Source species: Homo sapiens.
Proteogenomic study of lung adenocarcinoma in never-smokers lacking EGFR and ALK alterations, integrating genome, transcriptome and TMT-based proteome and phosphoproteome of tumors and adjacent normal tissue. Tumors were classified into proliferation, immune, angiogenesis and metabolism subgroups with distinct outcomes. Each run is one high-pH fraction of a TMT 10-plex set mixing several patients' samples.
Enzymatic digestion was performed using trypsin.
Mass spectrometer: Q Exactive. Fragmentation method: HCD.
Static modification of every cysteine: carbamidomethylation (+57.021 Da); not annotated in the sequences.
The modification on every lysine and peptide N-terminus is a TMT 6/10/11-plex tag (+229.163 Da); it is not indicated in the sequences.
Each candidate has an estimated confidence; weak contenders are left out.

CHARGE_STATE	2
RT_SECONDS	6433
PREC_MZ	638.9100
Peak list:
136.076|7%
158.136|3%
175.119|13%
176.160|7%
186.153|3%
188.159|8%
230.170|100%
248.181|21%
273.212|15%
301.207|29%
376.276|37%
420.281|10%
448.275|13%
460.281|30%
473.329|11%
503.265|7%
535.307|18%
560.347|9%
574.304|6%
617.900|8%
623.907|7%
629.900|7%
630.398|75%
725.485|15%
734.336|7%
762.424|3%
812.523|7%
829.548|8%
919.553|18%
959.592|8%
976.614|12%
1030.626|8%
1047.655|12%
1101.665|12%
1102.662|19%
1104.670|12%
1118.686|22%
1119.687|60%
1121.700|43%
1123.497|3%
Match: AFSPLRK, 90%
Calculated monoisotopic mass: 1275.8069 Da; Explained intensity: 49%; Bond coverage: 4 of 6; Protein: Biglycan (BGN, P21810)
Assignments: y(1) +K 376.276 | y(5) 829.548 | y(6) +F 976.614 | b(1) +A 301.207 | b(2) +F 448.275 | b(3) +S 535.307 | y(4)-NH3 725.485 | y(5)-NH3 812.523 | y(6)-NH3 959.592 | a(1) 273.212 | a(2) 420.281 | precursor-H2O(2+) 629.900 | precursor-NH3(2+) 630.398 | intact tag 230.170